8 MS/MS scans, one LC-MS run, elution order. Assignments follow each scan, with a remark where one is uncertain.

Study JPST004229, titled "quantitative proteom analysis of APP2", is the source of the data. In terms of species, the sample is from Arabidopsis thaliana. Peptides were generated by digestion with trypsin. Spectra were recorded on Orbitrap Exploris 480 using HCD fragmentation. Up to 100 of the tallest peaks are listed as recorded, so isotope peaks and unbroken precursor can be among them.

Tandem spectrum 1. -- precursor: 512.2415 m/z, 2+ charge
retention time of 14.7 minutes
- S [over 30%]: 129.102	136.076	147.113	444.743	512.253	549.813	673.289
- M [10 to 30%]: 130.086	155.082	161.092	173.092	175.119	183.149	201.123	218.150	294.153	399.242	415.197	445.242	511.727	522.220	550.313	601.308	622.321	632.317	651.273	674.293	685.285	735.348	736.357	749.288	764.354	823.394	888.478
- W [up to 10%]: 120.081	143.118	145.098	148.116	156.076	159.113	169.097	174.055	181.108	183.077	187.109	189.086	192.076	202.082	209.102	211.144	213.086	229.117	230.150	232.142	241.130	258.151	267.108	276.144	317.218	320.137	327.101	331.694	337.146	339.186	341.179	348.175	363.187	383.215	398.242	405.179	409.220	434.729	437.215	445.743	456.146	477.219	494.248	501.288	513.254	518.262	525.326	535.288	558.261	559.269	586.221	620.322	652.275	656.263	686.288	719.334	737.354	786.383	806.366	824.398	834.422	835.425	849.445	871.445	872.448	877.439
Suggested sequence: EASNSW[Dioxidation]VAK
Probability correct: 90%
Mass error: +1.5 ppm
Ions assigned: {"147.113": "y1", "218.150": "y2", "317.218": "y3", "535.288": "y4", "622.321": "y5", "736.357": "y6", "823.394": "y7", "129.102": "y1-H2O", "130.086": "y1-NH3", "201.123": "y2-NH3", "518.262": "y4-NH3", "719.334": "y6-NH3", "806.366": "y7-NH3", "183.077": "b2-H2O", "173.092": "a2", "405.179": "internal-SW[Dioxidation]V", "148.116": "y1 iso1", "737.354": "y6 iso1", "824.398": "y7 iso1"}

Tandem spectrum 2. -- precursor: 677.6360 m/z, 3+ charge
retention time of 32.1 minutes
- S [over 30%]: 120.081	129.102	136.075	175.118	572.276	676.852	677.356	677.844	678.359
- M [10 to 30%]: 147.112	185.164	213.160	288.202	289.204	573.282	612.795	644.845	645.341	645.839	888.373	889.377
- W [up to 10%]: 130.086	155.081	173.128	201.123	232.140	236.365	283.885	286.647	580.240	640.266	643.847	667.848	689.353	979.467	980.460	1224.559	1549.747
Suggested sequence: VLSQQM[Oxidation]EFYSNDPNADR via the M+1 peak
Probability correct: 75%
Ions assigned: {"175.118": "y1", "572.276": "y5", "286.647": "y5²⁺", "888.373": "y8", "213.160": "b2", "979.467": "b8", "185.164": "a2", "173.128": "internal-LS-CO", "201.123": "internal-LS", "120.081": "imm(F)", "136.075": "imm(Y)", "573.282": "y5 iso1", "889.377": "y8 iso1"}

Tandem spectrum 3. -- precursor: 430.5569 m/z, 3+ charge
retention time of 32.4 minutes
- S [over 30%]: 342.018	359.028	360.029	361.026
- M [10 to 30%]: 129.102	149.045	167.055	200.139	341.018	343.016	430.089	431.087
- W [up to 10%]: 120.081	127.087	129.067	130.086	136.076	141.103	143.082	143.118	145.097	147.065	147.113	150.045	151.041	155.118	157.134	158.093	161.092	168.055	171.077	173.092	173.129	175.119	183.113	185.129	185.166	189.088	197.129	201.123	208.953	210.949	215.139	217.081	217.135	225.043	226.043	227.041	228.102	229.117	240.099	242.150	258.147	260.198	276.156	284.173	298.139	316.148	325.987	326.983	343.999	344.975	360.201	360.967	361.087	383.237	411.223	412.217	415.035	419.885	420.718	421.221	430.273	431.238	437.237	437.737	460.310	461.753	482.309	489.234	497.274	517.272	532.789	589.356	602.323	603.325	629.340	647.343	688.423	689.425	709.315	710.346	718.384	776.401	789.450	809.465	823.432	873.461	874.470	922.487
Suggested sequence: TSEVPFM[Oxidation]VVHK
Probability correct: 90%
Mass error: +0.2 ppm
Ions assigned: {"147.113": "y1", "284.173": "y2", "383.237": "y3", "482.309": "y4", "629.340": "y5", "776.401": "y6", "873.461": "y7", "437.237": "y7²⁺", "189.088": "b2", "129.102": "y1-H2O", "130.086": "y1-NH3", "809.465": "y7-CH4SO", "171.077": "b2-H2O", "161.092": "a2", "120.081": "imm(F)", "437.737": "y7²⁺ iso1", "874.470": "y7 iso1"}

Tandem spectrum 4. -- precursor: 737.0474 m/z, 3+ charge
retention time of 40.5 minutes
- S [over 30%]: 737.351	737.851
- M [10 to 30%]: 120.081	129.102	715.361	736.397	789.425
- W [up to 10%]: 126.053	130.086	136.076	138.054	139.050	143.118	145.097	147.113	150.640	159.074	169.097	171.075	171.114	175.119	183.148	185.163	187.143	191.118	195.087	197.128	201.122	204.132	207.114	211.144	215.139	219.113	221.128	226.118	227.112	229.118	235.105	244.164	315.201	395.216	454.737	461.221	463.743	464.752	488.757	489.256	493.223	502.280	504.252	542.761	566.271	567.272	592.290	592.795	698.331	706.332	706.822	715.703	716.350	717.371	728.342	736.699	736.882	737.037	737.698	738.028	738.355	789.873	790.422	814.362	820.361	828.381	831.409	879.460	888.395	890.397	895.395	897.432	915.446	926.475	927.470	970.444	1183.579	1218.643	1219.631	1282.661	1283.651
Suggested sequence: SRPPSEM[Oxidation]SPVVVHPLEFAGR via the M+1 peak
Probability correct: 80%
Ions assigned: {"175.119": "y1", "789.425": "y7", "395.216": "y7²⁺", "926.475": "y8", "463.743": "y8²⁺", "888.395": "b8", "493.223": "b9²⁺", "542.761": "b10²⁺", "1183.579": "b11", "592.290": "b11²⁺", "1282.661": "b12", "454.737": "y8-H2O²⁺", "227.112": "b2-NH3", "1218.643": "b12-CH4SO", "120.081": "imm(F)", "592.795": "b11²⁺ iso1", "790.422": "y7 iso1", "927.470": "y8 iso1"}

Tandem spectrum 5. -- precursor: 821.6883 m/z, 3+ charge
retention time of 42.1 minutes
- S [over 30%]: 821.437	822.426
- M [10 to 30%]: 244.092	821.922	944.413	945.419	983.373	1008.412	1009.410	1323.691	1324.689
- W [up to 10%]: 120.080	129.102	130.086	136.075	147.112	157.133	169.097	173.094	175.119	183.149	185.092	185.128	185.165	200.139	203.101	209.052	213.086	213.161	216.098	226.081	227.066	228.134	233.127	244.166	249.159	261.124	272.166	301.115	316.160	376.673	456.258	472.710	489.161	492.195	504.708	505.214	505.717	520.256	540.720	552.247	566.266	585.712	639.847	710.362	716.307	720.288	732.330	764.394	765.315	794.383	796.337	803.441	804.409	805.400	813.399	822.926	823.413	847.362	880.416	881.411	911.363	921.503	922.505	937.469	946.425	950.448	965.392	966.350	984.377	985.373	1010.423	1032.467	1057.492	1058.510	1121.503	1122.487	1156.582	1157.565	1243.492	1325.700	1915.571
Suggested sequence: YLQM[Oxidation]SDDNPYVIPDM[Dioxidation]EPTMR
Probability correct: 20%
Not ruled out: YLQM[Oxidation]SDDNPYVIPDMEPTM[Dioxidation]R - 15%
Same sequence; the site is what is uncertain.
Ions assigned (top candidate): {"175.119": "y1", "796.337": "y6", "911.363": "y7", "1008.412": "y8", "504.708": "y8²⁺", "1121.503": "y9", "552.247": "b4", "983.373": "b8", "1243.492": "b10", "732.330": "y12-NH3²⁺", "966.350": "b8-NH3", "249.159": "a2", "136.075": "imm(Y)", "505.214": "y8²⁺ iso1", "505.717": "y8²⁺ iso2", "984.377": "b8 iso1", "985.373": "b8 iso2", "1009.410": "y8 iso1"}

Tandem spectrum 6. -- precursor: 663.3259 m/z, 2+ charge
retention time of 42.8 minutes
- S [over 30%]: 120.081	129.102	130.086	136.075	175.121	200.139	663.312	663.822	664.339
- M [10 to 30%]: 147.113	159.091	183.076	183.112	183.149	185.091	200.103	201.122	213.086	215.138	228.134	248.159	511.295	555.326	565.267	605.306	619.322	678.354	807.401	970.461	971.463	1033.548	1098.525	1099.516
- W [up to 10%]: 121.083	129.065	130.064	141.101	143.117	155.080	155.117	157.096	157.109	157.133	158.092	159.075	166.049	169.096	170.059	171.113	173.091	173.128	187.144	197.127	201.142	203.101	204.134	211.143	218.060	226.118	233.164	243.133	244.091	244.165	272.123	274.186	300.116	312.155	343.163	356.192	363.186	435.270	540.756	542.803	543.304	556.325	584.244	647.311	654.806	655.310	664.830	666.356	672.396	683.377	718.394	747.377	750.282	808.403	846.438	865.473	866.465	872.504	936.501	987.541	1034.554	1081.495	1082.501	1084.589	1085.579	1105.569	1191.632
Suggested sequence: NIQYELAW[Trp->Kynurenin]ER
Probability correct: 85%
Mass error: -3.0 ppm
Ions assigned: {"175.121": "y1", "565.267": "y4", "678.354": "y5", "807.401": "y6", "970.461": "y7", "1098.525": "y8", "228.134": "b2", "356.192": "b3", "157.109": "y1-H2O", "158.092": "y1-NH3", "1081.495": "y8-NH3", "540.756": "y8-H2O²⁺", "200.139": "a2", "654.806": "p-NH3²⁺", "136.075": "imm(Y)", "159.091": "imm(W)", "201.142": "a2 iso1", "655.310": "p-NH3²⁺ iso1", "808.403": "y6 iso1", "971.463": "y7 iso1", "1082.501": "y8-NH3 iso1"}

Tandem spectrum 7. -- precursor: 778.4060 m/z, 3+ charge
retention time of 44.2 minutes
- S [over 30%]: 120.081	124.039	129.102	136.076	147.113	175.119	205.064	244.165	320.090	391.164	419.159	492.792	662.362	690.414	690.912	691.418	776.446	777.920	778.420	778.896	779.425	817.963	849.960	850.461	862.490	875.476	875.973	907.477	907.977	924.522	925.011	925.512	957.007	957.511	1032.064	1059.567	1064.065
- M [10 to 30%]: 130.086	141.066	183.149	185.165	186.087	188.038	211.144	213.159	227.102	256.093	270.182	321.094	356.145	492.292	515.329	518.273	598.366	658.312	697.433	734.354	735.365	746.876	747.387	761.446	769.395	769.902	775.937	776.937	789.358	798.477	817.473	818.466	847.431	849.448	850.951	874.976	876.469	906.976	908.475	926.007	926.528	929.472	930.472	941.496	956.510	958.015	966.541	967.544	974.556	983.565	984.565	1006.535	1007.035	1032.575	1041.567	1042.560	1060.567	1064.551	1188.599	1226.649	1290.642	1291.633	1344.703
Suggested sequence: SKENSLVNGIGQDQTVM[Oxidation]LNLR via the M+1 peak
Probability correct: 90%
Ions assigned: {"175.119": "y1", "515.329": "y4", "662.362": "y5", "761.446": "y6", "862.490": "y7", "1290.642": "y11", "929.472": "b9", "598.366": "y5-CH4SO", "697.433": "y6-CH4SO", "798.477": "y7-CH4SO", "1041.567": "y9-CH4SO", "1226.649": "y11-CH4SO", "930.472": "b9 iso1"}

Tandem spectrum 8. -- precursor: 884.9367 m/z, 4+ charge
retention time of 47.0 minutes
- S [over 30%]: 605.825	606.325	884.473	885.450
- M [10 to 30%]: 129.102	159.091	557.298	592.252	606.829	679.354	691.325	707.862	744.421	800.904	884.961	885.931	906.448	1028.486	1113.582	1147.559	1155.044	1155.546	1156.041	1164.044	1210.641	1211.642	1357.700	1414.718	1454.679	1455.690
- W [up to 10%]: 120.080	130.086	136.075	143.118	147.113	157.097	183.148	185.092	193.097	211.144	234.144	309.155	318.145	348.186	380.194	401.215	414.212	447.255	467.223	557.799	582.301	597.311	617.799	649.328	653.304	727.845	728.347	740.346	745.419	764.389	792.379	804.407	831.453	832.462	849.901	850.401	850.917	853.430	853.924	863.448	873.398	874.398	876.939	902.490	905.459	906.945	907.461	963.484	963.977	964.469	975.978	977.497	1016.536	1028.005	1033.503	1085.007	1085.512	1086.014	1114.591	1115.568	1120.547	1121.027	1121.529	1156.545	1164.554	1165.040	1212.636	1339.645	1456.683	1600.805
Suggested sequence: GYPIW[Trp->Kynurenin]HDPNRVDPFLNENASPPNASPSIVNSK
Probability correct: 85%
Mass error: +1.6 ppm
Ions assigned: {"147.113": "y1", "234.144": "y2", "348.186": "y3", "447.255": "y4", "744.421": "y7", "831.453": "y8", "902.490": "y9", "1016.536": "y10", "1113.582": "y11", "557.298": "y11²⁺", "1210.641": "y12", "605.825": "y12²⁺", "649.328": "y13²⁺", "318.145": "b3", "873.398": "b7", "1339.645": "b11", "1454.679": "b12", "727.845": "b12²⁺", "849.901": "b14²⁺", "906.448": "b15²⁺", "963.484": "b16²⁺", "1028.005": "b17²⁺", "1085.007": "b18²⁺", "1120.547": "b19²⁺", "1164.044": "b20²⁺", "129.102": "y1-H2O", "130.086": "y1-NH3", "597.311": "y12-NH3²⁺", "1033.503": "y20-NH3²⁺", "740.346": "b6-H2O", "1155.044": "b20-H2O²⁺", "193.097": "a2", "157.097": "internal-SP-CO", "183.148": "internal-PI-CO", "185.092": "internal-SP", "211.144": "internal-PI", "309.155": "internal-PPN", "380.194": "internal-PPNA", "401.215": "internal-PIW[Trp->Kynurenin]", "467.223": "internal-PPNAS", "582.301": "internal-PNRVD", "653.304": "internal-PIW[Trp->Kynurenin]HD", "679.354": "internal-PNRVDP", "120.080": "imm(F)", "136.075": "imm(Y)", "159.091": "imm(W)", "557.799": "y11²⁺ iso1", "606.325": "y12²⁺ iso1", "606.829": "y12²⁺ iso2", "728.347": "b12²⁺ iso1", "745.419": "y7 iso1", "832.462": "y8 iso1", "850.401": "b14²⁺ iso1", "874.398": "b7 iso1", "906.945": "b15²⁺ iso1", "1085.512": "b18²⁺ iso1", "1086.014": "b18²⁺ iso2", "1114.591": "y11 iso1", "1155.546": "b20-H2O²⁺ iso1", "1156.041": "b20-H2O²⁺ iso2", "1156.545": "b20-H2O²⁺ iso3", "1164.554": "b20²⁺ iso1", "1211.642": "y12 iso1", "1212.636": "y12 iso2", "1455.690": "b12 iso1", "1456.683": "b12 iso2"}